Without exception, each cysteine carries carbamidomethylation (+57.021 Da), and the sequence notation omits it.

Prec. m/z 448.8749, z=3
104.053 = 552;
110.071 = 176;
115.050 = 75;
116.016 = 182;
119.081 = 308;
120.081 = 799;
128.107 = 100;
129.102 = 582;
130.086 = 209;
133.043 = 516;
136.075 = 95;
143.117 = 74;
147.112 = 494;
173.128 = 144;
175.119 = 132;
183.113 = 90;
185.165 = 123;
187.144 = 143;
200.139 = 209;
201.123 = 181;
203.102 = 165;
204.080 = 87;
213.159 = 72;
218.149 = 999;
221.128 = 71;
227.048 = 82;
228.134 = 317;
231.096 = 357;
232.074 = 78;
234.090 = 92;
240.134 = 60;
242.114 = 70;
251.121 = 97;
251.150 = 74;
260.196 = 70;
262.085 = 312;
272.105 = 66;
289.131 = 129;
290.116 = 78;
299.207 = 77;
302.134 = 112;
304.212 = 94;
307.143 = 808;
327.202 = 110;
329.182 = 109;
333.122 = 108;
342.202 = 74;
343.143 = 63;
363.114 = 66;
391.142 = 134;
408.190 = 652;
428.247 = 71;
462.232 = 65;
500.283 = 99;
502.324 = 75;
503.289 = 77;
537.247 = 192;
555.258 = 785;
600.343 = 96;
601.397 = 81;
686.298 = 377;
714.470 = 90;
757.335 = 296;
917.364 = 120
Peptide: GGIVTCAMFTCK - confident
PTMs: only the fixed ones; Formula: C56H93N15O17S3; Calculated mass: 1343.6036 Da; Explained intensity: 66%; Bonds covered: 10 of 11; Residues whose order the peaks leave open: none
Annotated peaks: y2 (307.143); imm(F) (120.081); y4 (555.258); y3 (408.190); y1-H2O (129.102); imm(M) (104.053); imm(C(cam)) (133.043); y1 (147.112); y5 (686.298); b3 (228.134); int TC (262.085); y6 (757.335); y1-NH3 (130.086); a3 (200.139); y4-H2O (537.247); int VT (201.123); int VT-CO (173.128); y2-H2O (289.131); int IV-CO (185.165); y7 (917.364); b4 (327.202); int TCA (333.122); int TC-CO (234.090); int VT-H2O (183.113); int CA-CO (204.080); int CA (232.074); y2-NH3 (290.116); a4 (299.207); b2 (115.050); int IV (213.159); b5 (428.247); int CAM (363.114)

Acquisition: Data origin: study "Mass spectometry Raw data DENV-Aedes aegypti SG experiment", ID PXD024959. Species in the dataset: Aedes aegypti and Dengue virus. Protease for the digest: trypsin.